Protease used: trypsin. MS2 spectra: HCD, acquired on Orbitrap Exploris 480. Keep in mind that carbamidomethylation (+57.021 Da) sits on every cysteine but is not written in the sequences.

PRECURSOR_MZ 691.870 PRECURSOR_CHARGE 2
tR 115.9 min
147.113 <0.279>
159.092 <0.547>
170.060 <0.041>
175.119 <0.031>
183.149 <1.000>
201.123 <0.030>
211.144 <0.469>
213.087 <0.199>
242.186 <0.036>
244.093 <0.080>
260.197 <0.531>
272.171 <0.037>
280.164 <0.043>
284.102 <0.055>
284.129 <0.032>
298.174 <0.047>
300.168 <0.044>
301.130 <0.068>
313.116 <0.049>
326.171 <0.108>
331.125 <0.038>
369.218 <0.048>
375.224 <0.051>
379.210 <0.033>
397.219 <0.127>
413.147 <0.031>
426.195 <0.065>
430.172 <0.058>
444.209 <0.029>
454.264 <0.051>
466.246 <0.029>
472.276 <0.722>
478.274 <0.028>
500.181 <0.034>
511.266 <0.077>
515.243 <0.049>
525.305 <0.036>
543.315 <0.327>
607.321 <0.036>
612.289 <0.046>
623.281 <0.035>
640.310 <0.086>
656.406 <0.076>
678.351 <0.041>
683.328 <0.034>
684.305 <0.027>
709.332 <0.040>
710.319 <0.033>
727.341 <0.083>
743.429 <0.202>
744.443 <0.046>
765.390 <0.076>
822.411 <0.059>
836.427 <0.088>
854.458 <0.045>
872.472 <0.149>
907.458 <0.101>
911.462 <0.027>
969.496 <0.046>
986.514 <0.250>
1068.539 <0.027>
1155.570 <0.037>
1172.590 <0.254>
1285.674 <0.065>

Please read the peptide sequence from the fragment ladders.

Precursor m/z 691.870, charge 2+, neutral mass 1381.725 Da.

y fragments, read from the C-terminus, starting with one water and one proton (19.018):
y1 147.113: +128.095 = K
y2 260.197: +113.084 = L/I
y3 375.224: +115.027 = D
y4 472.276: +97.052 = P
y5 543.315: +71.039 = A
y7 743.429: +200.114 = perhaps L/I + S, or T + V (order unknown)
y8 872.472: +129.043 = E
y9 986.514: +114.042 = N
y10 1172.590: +186.076 = W
y11 1285.674: +113.084 = L/I
How far from the last y ion to MH+? 97.06 = P

b ions in order from the N-terminus, measured from a proton (1.007):
b2 211.144: +210.137 = perhaps L/I + P (order unknown)
b3 397.219: +186.075 = W
b4 511.266: +114.047 = N
b5 640.310: +129.044 = E
b6 727.341: +87.031 = S
b8 911.462: +184.121 = perhaps A + L/I (order unknown)

Across the two ladders, b 727.341 to the complement of y 543.315: 113.08 = L/I

The matched sequence, PLWNESIAPDIK, has a theoretical mass of 1381.724 Da. The ladders do not distinguish L from I.

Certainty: very strong
Explained peaks: 147.113 [y1]; 159.092 [imm(W)]; 183.149 [a2]; 201.123 [internal-SI]; 211.144 [b2]; 213.087 [internal-PD]; 242.186 [y2-H2O]; 244.093 [internal-NE]; 260.197 [y2]; 301.130 [internal-WN]; 313.116 [internal-NES-H2O]; 326.171 [internal-PDI]; 331.125 [internal-NES]; 375.224 [y3]; 379.210 [b3-H2O]; 397.219 [b3]; 430.172 [internal-WNE]; 444.209 [internal-NESI]; 454.264 [y4-H2O]; 472.276 [y4]; 511.266 [b4]; 525.305 [y5-H2O]; 543.315 [y5]; 623.281 [b5-NH3]; 640.310 [b5]; 709.332 [b6-H2O]; 710.319 [b6-NH3]; 727.341 [b6]; 743.429 [y7]; 822.411 [b7-H2O]; 854.458 [y8-H2O]; 872.472 [y8]; 911.462 [b8]; 969.496 [y9-NH3]; 986.514 [y9]; 1155.570 [y10-NH3]; 1172.590 [y10]; 1285.674 [y11]